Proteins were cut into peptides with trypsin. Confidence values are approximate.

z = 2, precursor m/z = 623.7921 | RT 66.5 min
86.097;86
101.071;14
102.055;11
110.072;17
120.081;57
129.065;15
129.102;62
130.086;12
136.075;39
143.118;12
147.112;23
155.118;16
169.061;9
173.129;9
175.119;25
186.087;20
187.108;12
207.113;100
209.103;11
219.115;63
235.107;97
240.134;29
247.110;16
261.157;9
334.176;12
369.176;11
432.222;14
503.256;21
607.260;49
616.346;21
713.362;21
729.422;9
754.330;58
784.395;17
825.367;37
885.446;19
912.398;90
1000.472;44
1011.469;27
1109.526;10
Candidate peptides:
- M[Oxidation]VDTAYEFVR 99%
Chemical formula: C55H83N13O18S; Share of listed intensity explained: 25%
Fragment ions: {"imm E": 102.055, "imm F": 120.081, "imm Y": 136.075, "y1": 175.119, "a2": 219.115, "b2": 247.110, "y5": 713.362, "y6": 784.395, "y7": 885.446, "y8": 1000.472}